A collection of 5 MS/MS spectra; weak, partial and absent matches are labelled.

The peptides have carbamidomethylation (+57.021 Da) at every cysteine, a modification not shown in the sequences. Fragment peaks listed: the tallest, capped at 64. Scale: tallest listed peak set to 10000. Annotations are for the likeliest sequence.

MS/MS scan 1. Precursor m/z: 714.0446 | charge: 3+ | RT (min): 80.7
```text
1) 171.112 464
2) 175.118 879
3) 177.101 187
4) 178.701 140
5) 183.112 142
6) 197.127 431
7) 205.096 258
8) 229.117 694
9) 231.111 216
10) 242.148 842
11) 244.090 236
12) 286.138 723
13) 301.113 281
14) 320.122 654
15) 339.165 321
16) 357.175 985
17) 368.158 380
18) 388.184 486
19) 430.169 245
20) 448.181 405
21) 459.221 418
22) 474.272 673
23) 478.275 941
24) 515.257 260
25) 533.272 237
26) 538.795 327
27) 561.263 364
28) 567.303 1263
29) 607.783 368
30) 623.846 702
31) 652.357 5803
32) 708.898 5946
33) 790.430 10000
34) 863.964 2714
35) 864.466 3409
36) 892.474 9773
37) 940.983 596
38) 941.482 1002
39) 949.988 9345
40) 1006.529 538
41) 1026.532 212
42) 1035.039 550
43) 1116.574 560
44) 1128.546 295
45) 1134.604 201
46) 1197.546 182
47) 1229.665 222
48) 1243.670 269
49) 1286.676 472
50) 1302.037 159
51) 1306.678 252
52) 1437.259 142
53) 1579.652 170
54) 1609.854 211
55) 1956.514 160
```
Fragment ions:
mz,ion
175.118,y1
478.275,y4
474.272,y8²⁺
538.795,y9²⁺
567.303,y10²⁺
623.846,y11²⁺
652.357,y12²⁺
708.898,y13²⁺
790.430,y14²⁺
863.964,y15²⁺
892.474,y16²⁺
949.988,y17²⁺
1006.529,y18²⁺
1035.039,y19²⁺
242.148,b3
357.175,b4
561.263,b6
1116.574,y10-NH3
1229.665,y11-NH3
1286.676,y12-NH3
940.983,y17-H2O²⁺
941.482,y17-NH3²⁺
1026.532,y19-NH3²⁺
339.165,b4-H2O
533.272,a6
171.112,int(GL)
177.101,int(GF-CO)
205.096,int(GF)
229.117,int(LD)
286.138,int(GLD)
320.122,int(DGF)
368.158,int(GFY)
864.466,y15²⁺ 13C
Peptide call: AGLDGFYLGLGEALREFGVR
Certainty: 99%
Mods: none; Elemental formula: C98H150N26O28; Protein match: Decaprenylphosphoryl-2-keto-beta-D-erythro-pentose reductase (dprE2, A0R610); Position in protein: 165-184; Neutral mass: 2139.112 Da

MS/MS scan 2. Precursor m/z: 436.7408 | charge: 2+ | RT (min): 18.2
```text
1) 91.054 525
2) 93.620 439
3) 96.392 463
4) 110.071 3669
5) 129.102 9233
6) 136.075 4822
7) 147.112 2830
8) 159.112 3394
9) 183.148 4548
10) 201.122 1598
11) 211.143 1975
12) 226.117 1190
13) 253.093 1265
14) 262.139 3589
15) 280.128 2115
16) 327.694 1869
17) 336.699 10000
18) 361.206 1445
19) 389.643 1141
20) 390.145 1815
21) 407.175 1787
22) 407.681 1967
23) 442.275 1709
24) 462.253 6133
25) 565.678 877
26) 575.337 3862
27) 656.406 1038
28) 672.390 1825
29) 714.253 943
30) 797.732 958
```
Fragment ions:
mz,ion
147.112,y1
262.139,y2
361.206,y3
462.253,y4
575.337,y5
672.390,y6
336.699,y6²⁺
129.102,y1-H2O
327.694,y6-H2O²⁺
280.128,b3-H2O
183.148,int(PL-CO)
201.122,int(TV)
211.143,int(PL)
Peptide call: EAPLTVDK
Certainty: 99%
Mods: none; Elemental formula: C38H65N9O14; Protein match: Decaprenylphosphoryl-2-keto-beta-D-erythro-pentose reductase (dprE2, A0R610); Position in protein: 203-210; Neutral mass: 871.467 Da

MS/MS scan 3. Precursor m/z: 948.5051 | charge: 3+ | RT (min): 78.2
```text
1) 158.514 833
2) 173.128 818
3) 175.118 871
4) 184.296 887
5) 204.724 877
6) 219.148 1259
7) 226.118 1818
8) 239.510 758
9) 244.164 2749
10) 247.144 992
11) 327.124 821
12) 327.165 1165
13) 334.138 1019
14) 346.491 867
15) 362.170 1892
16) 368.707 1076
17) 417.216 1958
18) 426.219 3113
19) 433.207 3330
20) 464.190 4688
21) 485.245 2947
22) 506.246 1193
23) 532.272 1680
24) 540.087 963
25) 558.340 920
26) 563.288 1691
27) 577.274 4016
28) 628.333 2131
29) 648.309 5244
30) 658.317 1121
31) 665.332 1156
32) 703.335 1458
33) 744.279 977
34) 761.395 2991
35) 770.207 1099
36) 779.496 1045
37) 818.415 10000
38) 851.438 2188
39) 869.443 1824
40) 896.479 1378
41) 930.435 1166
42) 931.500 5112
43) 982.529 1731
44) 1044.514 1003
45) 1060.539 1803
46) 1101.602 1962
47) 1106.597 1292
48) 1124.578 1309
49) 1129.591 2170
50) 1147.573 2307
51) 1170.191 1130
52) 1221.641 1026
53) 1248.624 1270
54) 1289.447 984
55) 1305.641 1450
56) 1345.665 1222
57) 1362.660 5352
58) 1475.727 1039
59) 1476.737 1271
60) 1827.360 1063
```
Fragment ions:
mz,ion
175.118,y1
464.190,y3
577.274,y4
648.309,y5
761.395,y6
818.415,y7
931.500,y8
1060.539,y9
1147.573,y10
1248.624,y11
1305.641,y12
1362.660,y13
247.144,b2
362.170,b3
433.207,b4
532.272,b5
703.335,b7
1124.578,b11-H2O
219.148,a2
226.118,int(PQ)
327.165,int(PQT)
334.138,int(FDA)
Peptide call: VFDAVGNPQTILLLGGTSEIGLAICER
Certainty: 99%
Mods: only the fixed ones; Elemental formula: C125H207N33O40S; Protein match: Decaprenylphosphoryl-2-keto-beta-D-erythro-pentose reductase (dprE2, A0R610); Position in protein: 2-28; Neutral mass: 2842.493 Da

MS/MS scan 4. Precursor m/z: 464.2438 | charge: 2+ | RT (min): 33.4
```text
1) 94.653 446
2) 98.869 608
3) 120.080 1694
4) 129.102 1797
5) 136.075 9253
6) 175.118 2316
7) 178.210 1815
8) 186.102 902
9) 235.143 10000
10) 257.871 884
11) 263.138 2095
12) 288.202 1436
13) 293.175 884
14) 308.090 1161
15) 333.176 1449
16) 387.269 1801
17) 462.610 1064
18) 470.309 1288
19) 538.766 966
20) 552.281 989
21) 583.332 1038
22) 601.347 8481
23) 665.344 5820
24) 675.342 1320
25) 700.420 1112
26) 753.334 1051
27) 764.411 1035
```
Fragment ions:
mz,ion
175.118,y1
288.202,y2
387.269,y3
665.344,y5
333.176,y5²⁺
764.411,y6
263.138,b2
470.309,y4-CH4SO
601.347,y5-CH4SO
235.143,a2
136.075,imm Y
Peptide call: YVMM[Oxidation]VLR
Certainty: 65%
Close rivals: YVM[Oxidation]MVLR (30%)
Protein match: Decaprenylphosphoryl-2-keto-beta-D-erythro-pentose reductase (dprE2, A0R610); Position in protein: 236-242; Neutral mass: 926.473 Da

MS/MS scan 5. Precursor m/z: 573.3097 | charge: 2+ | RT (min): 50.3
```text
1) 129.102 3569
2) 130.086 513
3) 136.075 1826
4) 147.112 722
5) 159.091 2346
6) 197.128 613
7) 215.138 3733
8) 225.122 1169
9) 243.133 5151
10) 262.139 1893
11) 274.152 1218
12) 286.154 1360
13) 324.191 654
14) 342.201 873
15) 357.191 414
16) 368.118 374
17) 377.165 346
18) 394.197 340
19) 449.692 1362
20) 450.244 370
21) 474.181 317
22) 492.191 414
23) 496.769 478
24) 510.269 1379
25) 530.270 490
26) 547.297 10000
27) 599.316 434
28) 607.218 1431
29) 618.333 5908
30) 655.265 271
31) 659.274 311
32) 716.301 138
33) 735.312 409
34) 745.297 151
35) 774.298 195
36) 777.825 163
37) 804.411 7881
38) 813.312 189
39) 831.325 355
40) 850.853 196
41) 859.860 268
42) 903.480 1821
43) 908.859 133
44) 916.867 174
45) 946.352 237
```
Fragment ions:
mz,ion
450.244,y4
547.297,y5
274.152,y5²⁺
618.333,y6
804.411,y7
903.480,y8
243.133,b2
342.201,b3
599.316,b5
530.270,y5-NH3
394.197,y7-NH3²⁺
225.122,b2-H2O
324.191,b3-H2O
510.269,b4-H2O
215.138,a2
286.154,int(VW)
357.191,int(VWA)
159.091,imm W
Peptide call: ELVWAPGAFR
Certainty: 99%
Mods: none; Elemental formula: C55H80N14O13; Protein match: Decaprenylphosphoryl-2-keto-beta-D-erythro-pentose reductase (dprE2, A0R610); Position in protein: 226-235; Neutral mass: 1144.605 Da

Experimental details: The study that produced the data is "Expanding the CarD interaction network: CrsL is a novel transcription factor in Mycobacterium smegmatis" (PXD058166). Origin (species): Mycolicibacterium smegmatis. Enzyme used for proteolysis: trypsin. Instrument used: Orbitrap Fusion Lumos. Fragmentation used: HCD.